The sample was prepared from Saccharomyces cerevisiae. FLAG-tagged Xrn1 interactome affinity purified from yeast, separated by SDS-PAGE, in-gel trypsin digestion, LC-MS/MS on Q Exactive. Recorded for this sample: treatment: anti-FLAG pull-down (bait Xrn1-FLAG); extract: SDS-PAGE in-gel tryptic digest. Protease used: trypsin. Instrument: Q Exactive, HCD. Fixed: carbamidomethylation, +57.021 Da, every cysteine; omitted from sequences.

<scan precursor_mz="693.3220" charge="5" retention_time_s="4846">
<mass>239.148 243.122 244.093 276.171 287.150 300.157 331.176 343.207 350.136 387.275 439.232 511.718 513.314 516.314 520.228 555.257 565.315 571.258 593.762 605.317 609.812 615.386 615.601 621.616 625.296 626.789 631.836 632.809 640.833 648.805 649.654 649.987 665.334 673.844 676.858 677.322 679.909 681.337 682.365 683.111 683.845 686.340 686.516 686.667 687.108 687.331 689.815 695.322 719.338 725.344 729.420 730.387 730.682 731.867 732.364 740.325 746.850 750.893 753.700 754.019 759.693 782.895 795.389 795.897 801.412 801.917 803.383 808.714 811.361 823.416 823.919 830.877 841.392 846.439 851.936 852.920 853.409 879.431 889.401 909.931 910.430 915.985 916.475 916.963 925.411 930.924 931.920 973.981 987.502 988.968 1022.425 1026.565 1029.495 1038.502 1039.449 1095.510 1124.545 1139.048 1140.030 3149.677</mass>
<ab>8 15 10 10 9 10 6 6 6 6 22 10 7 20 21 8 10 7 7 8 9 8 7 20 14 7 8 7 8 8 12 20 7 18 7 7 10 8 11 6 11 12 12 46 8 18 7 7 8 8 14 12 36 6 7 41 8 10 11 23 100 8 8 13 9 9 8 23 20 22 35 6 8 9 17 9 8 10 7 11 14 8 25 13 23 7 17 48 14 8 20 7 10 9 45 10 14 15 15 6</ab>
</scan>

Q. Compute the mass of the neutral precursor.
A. That works out to 3461.574 Da: (m/z − 1.00728) × 5.

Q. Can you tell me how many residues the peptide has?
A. Peptide length = 29 residues.

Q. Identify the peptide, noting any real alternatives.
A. KFYGEDANNFSDQDETTHTFKEENVELVR
Reliability: very high, 99%

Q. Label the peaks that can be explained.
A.
387.275 → y3 +LVR
516.314 → y4 +E
615.386 → y5 +V
729.420 → y6 +N
987.502 → y8 +EE
631.836 → y10(2+) +FK
682.365 → y11(2+) +T
750.893 → y12(2+) +H
801.412 → y13(2+) +T
851.936 → y14(2+) +T
916.475 → y15(2+) +E
973.981 → y16(2+) +D
649.654 → y16(3+)
1095.510 → y18(2+) +DQ
730.682 → y18(3+)
1139.048 → y19(2+) +S
759.693 → y19(3+)
808.714 → y20(3+) +F
276.171 → b2 +KF
439.232 → b3 +Y
625.296 → b5 +GE
740.325 → b6 +D
811.361 → b7 +A
925.411 → b8 +N
1039.449 → b9 +N
520.228 → b9(2+)
593.762 → b10(2+) +F
673.844 → y11-NH3(2+)
1029.495 → y17-NH3(2+)
1022.425 → b9-NH3
511.718 → b9-NH3(2+)
244.093 → internal-DQ
350.136 → internal-YGE
649.987 → y16(3+) iso1
801.917 → y13(2+) iso1

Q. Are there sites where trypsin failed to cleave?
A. The missed-cleavage count is 2, with no cut after K1 and K21.

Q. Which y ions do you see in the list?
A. y3, y4, y5, y6, y8, y10, y11, y12, y13, y14, y15, y16, y18, y19 and y20.

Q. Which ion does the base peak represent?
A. m/z 759.693 corresponds to y19(3+), i.e. the last 19 residues (SDQDETTHTFKEENVELVR), charge 3+.

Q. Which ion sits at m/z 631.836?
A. The ion y10(2+) gives the peak at m/z 631.836; it corresponds to the last 10 residues (FKEENVELVR), charge 2+.